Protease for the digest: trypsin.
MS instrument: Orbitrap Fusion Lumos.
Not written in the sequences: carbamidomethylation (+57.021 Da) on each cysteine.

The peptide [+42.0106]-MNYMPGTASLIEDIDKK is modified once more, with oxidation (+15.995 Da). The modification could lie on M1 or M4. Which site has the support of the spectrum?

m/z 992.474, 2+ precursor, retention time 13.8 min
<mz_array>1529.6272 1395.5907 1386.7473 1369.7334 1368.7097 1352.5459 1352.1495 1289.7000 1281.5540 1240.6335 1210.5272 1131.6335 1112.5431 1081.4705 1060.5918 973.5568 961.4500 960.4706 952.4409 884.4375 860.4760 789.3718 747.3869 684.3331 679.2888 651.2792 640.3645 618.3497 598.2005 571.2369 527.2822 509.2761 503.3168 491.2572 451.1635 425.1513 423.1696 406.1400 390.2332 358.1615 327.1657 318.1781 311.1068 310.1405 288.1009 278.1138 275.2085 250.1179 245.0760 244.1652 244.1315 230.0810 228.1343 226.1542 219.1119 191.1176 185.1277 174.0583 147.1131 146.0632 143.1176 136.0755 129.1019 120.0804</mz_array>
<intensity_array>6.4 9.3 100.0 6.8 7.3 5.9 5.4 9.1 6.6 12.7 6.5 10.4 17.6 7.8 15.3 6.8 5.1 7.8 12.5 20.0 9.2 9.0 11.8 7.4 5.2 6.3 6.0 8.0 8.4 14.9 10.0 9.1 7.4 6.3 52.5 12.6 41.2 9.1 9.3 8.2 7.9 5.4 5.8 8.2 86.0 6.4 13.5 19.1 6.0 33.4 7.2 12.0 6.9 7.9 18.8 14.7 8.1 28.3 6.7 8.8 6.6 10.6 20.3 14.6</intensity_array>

Take b1 at 174.0583, b2 at 288.1009 and b3 at 451.1635: this evidence fits M4 and not M1. Assigned site M4: [+42.0106]-MNYM[+15.9949]PGTASLIEDIDKK.

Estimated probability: 0.99
Labelled peaks:
m/z 129.1019: y1-H2O
m/z 136.0755: immonium Y
m/z 146.0632: a1
m/z 147.1131: y1
m/z 174.0583: b1
m/z 244.1315: int(DK)
m/z 245.0760: int(ED)
m/z 250.1179: int(NY-CO)
m/z 275.2085: y2
m/z 278.1138: int(NY)
m/z 288.1009: b2
m/z 311.1068: int(YM[+15.9949])
m/z 327.1657: int(PGTA)
m/z 358.1615: int(IED)
m/z 390.2332: y3
m/z 423.1696: a3
m/z 425.1513: int(NYM[+15.9949])
m/z 451.1635: b3
m/z 503.3168: y4
m/z 527.2822: int(PGTASL)
m/z 598.2005: b4
m/z 618.3497: y5
m/z 747.3869: y6
m/z 860.4760: y7
m/z 960.4706: prec-CH4SO²⁺
m/z 973.5568: y8
m/z 1060.5918: y9
m/z 1131.6335: y10
m/z 1289.7000: y12
m/z 1369.7334: y13-NH3
m/z 1386.7473: y13